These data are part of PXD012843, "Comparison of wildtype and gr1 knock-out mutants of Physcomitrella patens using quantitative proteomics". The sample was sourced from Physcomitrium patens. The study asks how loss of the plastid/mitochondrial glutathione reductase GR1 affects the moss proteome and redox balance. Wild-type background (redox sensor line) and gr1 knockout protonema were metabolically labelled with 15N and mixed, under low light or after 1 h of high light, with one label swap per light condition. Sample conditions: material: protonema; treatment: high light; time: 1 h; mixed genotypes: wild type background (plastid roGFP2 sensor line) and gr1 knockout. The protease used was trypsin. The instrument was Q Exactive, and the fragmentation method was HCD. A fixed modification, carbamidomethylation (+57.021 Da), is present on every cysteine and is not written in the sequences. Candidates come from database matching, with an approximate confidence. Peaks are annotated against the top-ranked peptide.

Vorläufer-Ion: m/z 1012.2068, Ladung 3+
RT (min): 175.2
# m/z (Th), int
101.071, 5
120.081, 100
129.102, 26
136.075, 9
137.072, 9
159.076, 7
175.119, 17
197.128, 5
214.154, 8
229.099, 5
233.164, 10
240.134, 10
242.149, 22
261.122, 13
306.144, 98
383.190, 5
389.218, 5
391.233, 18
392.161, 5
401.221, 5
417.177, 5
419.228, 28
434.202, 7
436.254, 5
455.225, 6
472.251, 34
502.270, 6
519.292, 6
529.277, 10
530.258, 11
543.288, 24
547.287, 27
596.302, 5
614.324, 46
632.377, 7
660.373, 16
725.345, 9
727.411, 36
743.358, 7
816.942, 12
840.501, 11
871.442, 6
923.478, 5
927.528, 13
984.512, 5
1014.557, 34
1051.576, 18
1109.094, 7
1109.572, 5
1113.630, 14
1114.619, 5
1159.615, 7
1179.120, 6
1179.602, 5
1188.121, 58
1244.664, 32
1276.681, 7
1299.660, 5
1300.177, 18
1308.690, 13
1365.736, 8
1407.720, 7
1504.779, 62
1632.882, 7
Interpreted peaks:
- immonium Q, 101.071
- immonium F, 120.081
- immonium Y, 136.075
- b2, 159.076
- y1, 175.119
- int(IQ-CO), 214.154
- int(PM), 229.099
- int(AAP), 240.134
- int(IQ), 242.149
- b3, 306.144
- int(FIQ), 389.218
- a4, 391.233
- int(PMY), 392.161
- b4-H2O, 401.221
- b4, 419.228
- y4-NH3, 455.225
- y4, 472.251
- a5, 519.292
- b5-H2O, 529.277
- b5-NH3, 530.258
- y5, 543.288
- b5, 547.287
- y6, 614.324
- a6, 632.377
- b6, 660.373
- y7, 727.411
- y15(2+), 816.942
- y8, 840.501
- b17-NH3(2+), 871.442
- y9, 927.528
- y10, 1014.557
- y20(2+), 1051.576
- y21(2+), 1109.094
- y11, 1113.630
- y22(2+), 1159.615
- y23-H2O(2+), 1179.120
- y23-NH3(2+), 1179.602
- y23(2+), 1188.121
- y24(2+), 1244.664
- y12, 1276.681
- y25-H2O(2+), 1299.660
- y25-NH3(2+), 1300.177
- y25(2+), 1308.690
- y13, 1407.720
- y14, 1504.779
- y15, 1632.882
Likeliest peptide: TGFIQIGTDGGLLEKPMYVSSLIAAPAER (high)
Elemental formula: C136H220N34O42S; Precursor mass error: +4.6 ppm; Share of listed intensity explained: 87%; Cleavages seen: 21 of 28; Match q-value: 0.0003; From protein: Plastocyanin-like domain-containing protein (LOC112273318, A0A2K1IW34); Protein positions: 311-339; Order not fixed by the main ion series: T1-G2, G10-E14, P26-E28